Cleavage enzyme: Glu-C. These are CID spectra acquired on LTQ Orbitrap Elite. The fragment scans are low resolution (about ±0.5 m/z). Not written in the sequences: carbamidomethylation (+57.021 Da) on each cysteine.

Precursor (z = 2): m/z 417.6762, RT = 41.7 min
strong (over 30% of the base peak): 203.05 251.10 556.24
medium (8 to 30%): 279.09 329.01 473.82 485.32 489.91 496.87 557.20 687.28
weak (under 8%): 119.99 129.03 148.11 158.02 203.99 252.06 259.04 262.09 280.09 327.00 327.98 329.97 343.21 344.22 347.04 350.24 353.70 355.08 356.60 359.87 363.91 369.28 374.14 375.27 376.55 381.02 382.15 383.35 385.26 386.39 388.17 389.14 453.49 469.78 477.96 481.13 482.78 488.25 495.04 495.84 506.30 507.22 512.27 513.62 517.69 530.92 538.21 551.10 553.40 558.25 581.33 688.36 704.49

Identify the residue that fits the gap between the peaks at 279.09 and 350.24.
Measured gap 71.15 versus residue mass 71.04: a match to alanine (A).

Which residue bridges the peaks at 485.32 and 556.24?
The interval measures 70.92 and matches alanine (A), residue mass 71.04.

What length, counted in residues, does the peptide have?
It contains 7 residues.

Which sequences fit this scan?
FMAAHEE (99%)

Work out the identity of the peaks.
y1 (148.11); y4 (485.32); y5 (556.24); b2 (279.09); b3 (350.24); y5-H2O (538.21); a2 (251.10); y6 or b6 (687.28); y5 M+1 (557.20)

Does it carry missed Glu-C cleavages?
Total missed: 1 (after E6).

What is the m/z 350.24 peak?
m/z 350.24, ion b3, the first 3 residues (FMA), charge 1+.